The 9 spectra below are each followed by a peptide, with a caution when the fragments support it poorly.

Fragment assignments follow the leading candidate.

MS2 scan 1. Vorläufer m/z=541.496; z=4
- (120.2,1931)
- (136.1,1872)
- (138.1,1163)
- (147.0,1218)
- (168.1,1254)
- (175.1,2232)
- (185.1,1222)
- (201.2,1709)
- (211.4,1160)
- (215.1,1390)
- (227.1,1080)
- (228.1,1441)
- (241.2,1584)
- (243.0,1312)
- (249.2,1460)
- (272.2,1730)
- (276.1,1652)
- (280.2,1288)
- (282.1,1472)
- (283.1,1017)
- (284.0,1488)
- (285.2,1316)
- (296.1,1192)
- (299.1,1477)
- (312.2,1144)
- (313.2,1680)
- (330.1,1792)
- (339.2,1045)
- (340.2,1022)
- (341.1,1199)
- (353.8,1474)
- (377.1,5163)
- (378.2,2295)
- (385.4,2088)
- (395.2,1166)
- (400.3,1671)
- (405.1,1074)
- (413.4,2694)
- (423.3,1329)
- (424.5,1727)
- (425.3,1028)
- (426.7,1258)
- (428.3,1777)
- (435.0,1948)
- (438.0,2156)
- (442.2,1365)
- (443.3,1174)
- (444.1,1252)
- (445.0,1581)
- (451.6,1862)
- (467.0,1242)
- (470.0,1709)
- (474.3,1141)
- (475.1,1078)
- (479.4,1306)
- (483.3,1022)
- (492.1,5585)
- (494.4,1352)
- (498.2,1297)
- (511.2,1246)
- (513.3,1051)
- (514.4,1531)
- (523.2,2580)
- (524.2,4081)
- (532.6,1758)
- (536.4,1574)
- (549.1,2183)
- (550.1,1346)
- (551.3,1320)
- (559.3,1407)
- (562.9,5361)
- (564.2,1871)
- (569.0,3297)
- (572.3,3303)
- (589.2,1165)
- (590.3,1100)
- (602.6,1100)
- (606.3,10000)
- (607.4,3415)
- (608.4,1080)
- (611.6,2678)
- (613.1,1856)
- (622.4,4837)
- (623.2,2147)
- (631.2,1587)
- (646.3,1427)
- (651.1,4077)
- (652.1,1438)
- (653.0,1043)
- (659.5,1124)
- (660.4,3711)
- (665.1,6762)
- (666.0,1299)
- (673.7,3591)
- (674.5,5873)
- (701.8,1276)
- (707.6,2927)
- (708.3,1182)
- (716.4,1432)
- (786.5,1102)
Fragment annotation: {"175.1": "y1", "272.2": "y2", "514.4": "b5", "201.2": "b2 or y3²⁺"}
Matches: {"TVPESQS[Phospho]KCGKLISGS[Phospho]EPR": "30%", "TVPES[Phospho]QSKCGKLISGS[Phospho]EPR": "20%", "TVPESQS[Phospho]KCGKLIS[Phospho]GSEPR": "15%", "TVPESQSKCGKLIS[Phospho]GS[Phospho]EPR": "10%"}
The doubt is over which residue is modified.

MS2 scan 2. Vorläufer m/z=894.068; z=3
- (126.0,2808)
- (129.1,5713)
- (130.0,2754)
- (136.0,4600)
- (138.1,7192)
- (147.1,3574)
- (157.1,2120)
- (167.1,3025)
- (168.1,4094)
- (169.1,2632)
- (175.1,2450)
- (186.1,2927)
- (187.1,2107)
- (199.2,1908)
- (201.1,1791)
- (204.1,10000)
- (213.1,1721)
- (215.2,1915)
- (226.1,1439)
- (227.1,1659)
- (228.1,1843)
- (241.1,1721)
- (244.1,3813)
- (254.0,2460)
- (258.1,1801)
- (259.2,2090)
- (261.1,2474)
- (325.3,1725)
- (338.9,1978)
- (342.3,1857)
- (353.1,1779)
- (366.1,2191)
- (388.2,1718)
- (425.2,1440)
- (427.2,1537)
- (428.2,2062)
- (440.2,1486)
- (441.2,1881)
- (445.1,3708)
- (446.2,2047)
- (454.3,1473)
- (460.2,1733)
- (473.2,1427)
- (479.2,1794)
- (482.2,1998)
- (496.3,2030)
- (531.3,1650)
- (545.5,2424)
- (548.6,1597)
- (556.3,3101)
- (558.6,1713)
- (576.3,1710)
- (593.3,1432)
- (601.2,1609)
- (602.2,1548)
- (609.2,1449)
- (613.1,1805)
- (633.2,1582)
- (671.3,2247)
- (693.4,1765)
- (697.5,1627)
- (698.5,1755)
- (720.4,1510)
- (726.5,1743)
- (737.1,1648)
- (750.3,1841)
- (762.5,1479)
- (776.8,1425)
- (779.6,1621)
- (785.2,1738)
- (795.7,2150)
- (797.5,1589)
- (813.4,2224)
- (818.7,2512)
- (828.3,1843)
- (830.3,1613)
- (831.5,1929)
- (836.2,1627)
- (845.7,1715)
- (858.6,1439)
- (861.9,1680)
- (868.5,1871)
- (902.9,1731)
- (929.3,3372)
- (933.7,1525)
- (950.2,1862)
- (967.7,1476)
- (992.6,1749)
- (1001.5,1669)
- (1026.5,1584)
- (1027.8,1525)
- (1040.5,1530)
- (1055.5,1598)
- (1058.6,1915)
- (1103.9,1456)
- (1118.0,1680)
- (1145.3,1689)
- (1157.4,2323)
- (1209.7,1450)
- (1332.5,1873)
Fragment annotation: {"175.1": "y1", "556.3": "y4", "671.3": "y5", "929.3": "y7", "1157.4": "y9", "818.7": "y13²⁺", "868.5": "y14²⁺", "967.7": "y16²⁺", "261.1": "b2", "473.2": "b8²⁺", "762.5": "b13²⁺", "157.1": "y1-H2O", "830.3": "b7-H2O", "136.0": "imm. Y"}
Matches: {"YPESNRTPVKPSS[Phospho]VEEEDSFFR": "30%", "YPESNRT[Phospho]PVKPSSVEEEDSFFR": "30%", "YPESNRTPVKPS[Phospho]SVEEEDSFFR": "25%", "YPES[Phospho]NRTPVKPSSVEEEDSFFR": "10%"}
The doubt is over which residue is modified.

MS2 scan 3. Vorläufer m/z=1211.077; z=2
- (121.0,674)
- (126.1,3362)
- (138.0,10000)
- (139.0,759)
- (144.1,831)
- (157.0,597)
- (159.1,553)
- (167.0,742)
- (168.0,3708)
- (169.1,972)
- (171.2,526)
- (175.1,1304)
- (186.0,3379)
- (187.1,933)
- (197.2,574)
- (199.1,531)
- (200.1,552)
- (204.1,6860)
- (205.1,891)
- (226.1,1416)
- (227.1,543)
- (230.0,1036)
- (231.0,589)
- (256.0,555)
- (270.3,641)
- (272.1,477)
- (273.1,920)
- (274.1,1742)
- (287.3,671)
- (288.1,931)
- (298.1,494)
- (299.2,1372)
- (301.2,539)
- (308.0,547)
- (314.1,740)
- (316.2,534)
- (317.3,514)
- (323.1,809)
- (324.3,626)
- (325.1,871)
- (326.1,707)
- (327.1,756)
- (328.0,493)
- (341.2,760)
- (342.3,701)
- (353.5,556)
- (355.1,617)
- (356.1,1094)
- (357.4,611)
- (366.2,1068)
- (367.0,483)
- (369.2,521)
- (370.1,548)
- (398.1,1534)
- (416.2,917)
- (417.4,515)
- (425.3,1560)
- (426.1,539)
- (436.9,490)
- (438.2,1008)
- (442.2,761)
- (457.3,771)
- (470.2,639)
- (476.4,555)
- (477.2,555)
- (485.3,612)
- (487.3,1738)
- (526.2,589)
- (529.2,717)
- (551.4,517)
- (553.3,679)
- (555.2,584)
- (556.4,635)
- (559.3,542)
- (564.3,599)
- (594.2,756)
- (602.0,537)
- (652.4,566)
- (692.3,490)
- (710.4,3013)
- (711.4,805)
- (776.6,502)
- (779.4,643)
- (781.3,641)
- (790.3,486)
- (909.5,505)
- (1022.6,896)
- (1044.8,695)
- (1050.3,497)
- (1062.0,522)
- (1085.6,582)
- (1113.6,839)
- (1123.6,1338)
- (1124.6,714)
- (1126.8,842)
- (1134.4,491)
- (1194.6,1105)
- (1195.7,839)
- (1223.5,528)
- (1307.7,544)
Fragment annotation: none
Matches: unassigned

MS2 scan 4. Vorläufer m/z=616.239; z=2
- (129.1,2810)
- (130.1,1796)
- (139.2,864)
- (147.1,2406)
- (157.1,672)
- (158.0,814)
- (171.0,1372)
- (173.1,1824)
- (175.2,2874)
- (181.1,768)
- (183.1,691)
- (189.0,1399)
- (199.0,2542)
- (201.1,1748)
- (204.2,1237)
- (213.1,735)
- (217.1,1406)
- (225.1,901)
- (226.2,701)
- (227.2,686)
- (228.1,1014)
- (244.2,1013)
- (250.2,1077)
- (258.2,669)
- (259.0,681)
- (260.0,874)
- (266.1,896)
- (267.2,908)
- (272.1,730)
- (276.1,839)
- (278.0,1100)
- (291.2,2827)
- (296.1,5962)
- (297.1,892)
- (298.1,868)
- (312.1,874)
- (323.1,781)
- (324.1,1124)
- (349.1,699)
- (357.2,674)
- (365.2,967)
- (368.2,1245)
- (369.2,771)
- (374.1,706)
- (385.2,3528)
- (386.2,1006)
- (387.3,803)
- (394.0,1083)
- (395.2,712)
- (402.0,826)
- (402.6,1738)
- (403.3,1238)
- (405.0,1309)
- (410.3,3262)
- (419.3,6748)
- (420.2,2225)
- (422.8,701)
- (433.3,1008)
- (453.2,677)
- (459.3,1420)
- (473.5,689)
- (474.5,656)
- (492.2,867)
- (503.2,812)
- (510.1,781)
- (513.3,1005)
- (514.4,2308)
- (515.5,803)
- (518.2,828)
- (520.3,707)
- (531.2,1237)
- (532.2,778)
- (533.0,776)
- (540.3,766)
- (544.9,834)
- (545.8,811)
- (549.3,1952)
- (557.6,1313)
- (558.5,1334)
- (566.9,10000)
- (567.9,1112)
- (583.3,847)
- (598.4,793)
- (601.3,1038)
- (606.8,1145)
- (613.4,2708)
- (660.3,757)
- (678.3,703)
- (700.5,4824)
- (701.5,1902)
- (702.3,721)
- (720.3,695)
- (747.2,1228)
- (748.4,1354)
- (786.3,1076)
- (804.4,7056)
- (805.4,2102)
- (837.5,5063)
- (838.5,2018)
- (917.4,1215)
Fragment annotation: {"147.1": "y1", "204.2": "y2", "291.2": "y3", "549.3": "y5", "678.3": "y6", "217.1": "b2", "129.1": "y1-H2O", "660.3": "y6-H2O", "747.2": "y7-H3PO4", "804.4": "y8-H3PO4", "917.4": "y9-H3PO4", "199.0": "b2-H2O", "312.1": "b3-H2O", "189.0": "a2", "566.9": "precursor-H3PO4²⁺", "805.4": "y8-H3PO4 M+1"}
Matches: {"ESLGS[Phospho]EEESGK": "99%"}

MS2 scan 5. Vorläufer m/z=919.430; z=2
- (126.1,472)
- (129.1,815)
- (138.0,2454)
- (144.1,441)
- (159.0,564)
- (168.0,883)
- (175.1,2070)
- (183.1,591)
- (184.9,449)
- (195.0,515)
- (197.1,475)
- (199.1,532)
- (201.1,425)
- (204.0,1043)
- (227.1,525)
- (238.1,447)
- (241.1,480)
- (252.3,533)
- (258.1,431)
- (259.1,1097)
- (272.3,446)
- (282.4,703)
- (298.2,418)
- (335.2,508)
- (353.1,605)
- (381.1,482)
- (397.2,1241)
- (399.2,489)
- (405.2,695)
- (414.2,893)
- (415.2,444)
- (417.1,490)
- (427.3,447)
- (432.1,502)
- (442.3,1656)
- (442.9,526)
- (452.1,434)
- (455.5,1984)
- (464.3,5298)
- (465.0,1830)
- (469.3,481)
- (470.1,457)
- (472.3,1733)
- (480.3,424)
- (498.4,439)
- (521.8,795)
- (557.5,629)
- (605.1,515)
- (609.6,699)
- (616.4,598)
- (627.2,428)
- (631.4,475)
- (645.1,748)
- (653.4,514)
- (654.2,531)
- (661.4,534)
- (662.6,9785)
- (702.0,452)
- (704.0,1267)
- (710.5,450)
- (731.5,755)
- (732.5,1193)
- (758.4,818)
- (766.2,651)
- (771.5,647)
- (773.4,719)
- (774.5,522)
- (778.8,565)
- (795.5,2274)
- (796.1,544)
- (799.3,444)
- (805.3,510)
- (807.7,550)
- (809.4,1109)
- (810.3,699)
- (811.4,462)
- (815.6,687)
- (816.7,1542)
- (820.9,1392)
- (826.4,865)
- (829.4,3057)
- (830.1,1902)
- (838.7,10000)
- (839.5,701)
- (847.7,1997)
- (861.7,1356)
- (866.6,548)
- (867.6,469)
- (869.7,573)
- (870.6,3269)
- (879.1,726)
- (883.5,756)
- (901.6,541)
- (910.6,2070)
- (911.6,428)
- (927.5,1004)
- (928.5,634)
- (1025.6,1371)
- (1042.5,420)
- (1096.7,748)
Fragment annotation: {"175.1": "y1", "472.3": "y4", "826.4": "y7", "927.5": "y8", "464.3": "y8²⁺", "1042.5": "y9", "662.6": "y12²⁺", "809.4": "y7-NH3", "1025.6": "y9-NH3", "704.0": "y13-H3PO4²⁺", "417.1": "b4-H3PO4", "627.2": "b6-H3PO4", "259.1": "b2-H2O or y2-NH3", "732.5": "y14-H3PO4²⁺ or b13²⁺", "870.6": "precursor-H3PO4²⁺", "910.6": "precursor-H2O²⁺", "810.3": "y7-NH3 M+1", "928.5": "y8 M+1"}
Matches: {"EM[Oxidation]GT[Phospho]PLADTPTRPVTR": "99%"}

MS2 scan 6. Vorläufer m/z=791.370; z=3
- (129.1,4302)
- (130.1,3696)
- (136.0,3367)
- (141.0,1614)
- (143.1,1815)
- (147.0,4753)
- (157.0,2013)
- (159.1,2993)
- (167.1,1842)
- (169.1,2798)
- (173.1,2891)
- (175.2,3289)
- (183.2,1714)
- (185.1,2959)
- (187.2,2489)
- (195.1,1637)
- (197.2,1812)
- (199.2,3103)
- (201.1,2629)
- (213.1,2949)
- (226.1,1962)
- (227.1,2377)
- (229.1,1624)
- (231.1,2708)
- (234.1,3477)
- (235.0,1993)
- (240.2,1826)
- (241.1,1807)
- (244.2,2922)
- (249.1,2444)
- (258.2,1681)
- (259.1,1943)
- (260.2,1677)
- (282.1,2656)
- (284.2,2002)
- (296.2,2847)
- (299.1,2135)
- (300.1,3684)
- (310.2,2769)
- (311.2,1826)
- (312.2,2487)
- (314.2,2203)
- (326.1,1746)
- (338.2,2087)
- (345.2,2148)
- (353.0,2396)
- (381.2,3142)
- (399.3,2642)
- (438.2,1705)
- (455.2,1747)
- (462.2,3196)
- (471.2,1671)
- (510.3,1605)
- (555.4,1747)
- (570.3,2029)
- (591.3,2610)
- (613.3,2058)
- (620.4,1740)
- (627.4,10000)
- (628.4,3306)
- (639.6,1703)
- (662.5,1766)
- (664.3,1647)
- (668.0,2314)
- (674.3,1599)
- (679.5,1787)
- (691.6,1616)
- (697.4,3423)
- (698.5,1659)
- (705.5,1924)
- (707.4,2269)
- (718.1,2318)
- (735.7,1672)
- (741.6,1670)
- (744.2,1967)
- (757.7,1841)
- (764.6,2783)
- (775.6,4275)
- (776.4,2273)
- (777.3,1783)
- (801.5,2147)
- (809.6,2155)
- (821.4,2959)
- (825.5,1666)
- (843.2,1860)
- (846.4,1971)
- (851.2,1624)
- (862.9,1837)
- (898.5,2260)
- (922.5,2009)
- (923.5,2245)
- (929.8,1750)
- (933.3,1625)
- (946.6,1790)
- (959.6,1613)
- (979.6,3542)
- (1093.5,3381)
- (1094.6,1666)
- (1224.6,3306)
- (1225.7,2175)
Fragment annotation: {"175.2": "y1", "627.4": "y5", "764.6": "y6", "821.4": "y7", "922.5": "y8", "979.6": "y9", "1093.5": "y10", "1224.6": "y11", "613.3": "y11²⁺", "662.5": "y12²⁺", "775.6": "y14²⁺", "197.2": "b2", "312.2": "b3", "555.4": "b6", "697.4": "b13²⁺", "776.4": "b15²⁺", "381.2": "b4-H2O", "591.3": "b12-H3PO4²⁺", "284.2": "a3", "399.3": "b4 or y3-H2O", "628.4": "y5 M+1", "1094.6": "y10 M+1", "1225.7": "y11 M+1"}
Matches: {"VPDSVGTS[Phospho]PEVMNGTGHPILER": "85%", "VPDSVGT[Phospho]SPEVMNGTGHPILER": "10%"}
The doubt is over which residue is modified.

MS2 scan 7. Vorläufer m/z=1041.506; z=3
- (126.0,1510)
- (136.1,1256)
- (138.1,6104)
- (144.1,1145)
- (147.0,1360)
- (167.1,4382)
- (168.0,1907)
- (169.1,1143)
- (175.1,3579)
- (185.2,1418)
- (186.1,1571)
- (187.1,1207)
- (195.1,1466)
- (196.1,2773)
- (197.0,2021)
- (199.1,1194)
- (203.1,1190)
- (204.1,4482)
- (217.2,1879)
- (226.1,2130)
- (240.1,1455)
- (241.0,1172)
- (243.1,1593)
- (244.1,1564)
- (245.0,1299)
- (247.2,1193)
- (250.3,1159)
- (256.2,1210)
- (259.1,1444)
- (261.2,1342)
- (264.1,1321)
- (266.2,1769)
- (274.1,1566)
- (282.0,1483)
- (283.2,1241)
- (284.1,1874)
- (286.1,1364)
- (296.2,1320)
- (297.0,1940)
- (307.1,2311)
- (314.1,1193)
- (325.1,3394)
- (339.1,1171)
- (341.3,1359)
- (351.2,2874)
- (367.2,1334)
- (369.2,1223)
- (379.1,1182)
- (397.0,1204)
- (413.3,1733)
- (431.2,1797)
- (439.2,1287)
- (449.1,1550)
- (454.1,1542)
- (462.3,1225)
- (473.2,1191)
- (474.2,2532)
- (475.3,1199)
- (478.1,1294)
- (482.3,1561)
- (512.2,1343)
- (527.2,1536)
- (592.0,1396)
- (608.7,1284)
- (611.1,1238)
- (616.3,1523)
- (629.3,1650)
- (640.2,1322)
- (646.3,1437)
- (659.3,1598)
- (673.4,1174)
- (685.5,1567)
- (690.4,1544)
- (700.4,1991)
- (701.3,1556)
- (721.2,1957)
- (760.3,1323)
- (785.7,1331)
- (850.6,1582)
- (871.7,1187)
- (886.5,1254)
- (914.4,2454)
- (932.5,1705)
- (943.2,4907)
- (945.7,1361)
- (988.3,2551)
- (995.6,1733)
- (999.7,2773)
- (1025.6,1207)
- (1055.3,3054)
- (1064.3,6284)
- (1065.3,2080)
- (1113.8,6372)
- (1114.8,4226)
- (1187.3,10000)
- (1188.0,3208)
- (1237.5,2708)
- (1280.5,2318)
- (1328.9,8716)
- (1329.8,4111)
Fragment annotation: {"175.1": "y1", "474.2": "y4", "700.4": "y6", "943.2": "y17²⁺", "999.7": "y18²⁺", "1064.3": "y19²⁺", "1113.8": "y20²⁺", "1187.3": "y21²⁺", "1280.5": "y23²⁺", "1328.9": "y24²⁺", "286.1": "b3", "369.2": "b4-H3PO4", "914.4": "y16²⁺ or b17-H3PO4²⁺"}
Matches: {"TSPT[Phospho]PSVFVELGEEELEAVTARPEAVER": "50%", "TS[Phospho]PTPSVFVELGEEELEAVTARPEAVER": "45%"}
The doubt is over which residue is modified.

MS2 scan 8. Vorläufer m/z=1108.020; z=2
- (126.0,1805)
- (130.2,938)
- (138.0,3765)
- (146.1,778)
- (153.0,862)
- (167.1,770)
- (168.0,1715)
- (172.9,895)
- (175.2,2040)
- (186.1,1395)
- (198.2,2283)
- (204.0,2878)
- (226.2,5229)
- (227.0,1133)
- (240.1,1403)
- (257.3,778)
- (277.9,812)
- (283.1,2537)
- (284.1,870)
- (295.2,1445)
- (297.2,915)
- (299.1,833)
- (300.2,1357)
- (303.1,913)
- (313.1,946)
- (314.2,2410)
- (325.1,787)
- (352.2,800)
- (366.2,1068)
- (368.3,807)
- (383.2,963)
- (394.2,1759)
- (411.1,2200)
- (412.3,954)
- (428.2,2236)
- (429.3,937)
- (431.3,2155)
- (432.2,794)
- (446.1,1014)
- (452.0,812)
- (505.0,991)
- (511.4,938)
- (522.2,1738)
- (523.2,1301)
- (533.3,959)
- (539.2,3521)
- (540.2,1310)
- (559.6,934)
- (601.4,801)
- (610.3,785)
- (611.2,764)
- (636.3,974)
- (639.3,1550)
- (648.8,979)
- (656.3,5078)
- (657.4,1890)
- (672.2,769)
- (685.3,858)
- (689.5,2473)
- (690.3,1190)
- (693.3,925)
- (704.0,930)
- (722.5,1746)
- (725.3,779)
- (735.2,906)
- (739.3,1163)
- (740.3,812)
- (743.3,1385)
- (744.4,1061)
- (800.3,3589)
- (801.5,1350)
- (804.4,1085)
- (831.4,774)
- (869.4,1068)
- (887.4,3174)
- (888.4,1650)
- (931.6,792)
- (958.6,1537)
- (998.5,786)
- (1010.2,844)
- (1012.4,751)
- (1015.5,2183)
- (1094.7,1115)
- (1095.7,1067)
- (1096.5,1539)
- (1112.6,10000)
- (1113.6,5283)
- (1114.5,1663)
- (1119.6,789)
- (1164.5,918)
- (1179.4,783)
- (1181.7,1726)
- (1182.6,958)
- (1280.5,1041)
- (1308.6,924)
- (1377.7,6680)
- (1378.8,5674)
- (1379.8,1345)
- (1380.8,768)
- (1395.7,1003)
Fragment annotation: none
Matches: none found

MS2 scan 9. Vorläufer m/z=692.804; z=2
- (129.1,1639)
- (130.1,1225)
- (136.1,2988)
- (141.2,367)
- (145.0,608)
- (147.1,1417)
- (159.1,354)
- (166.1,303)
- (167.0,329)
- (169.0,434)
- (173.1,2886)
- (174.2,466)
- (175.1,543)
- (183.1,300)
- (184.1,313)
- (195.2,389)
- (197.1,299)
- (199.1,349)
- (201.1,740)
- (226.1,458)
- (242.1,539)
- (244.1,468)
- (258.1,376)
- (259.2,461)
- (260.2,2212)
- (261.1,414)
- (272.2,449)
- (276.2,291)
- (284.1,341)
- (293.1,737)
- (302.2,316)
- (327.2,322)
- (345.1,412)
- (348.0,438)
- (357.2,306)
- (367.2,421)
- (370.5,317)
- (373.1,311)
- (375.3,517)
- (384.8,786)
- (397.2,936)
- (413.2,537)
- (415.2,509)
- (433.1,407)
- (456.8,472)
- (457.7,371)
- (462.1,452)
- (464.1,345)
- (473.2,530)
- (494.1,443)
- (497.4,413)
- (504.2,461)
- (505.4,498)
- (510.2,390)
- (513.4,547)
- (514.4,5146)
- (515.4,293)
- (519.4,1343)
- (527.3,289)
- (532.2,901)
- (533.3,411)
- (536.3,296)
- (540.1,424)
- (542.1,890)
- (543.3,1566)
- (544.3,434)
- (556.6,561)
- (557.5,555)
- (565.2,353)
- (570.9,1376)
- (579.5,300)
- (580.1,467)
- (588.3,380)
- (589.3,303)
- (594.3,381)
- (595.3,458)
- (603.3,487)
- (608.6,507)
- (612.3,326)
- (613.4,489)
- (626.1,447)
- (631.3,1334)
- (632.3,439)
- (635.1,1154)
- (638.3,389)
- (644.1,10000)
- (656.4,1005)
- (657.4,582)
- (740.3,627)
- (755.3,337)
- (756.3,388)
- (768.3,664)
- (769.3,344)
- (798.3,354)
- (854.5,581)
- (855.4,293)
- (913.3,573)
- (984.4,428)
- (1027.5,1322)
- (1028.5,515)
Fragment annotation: none
Matches: not identified

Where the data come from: The sample comes from Mus musculus. Analysis was carried out on Orbitrap Fusion Lumos. Fragments were measured at unit resolution, so match them within 0.5 m/z.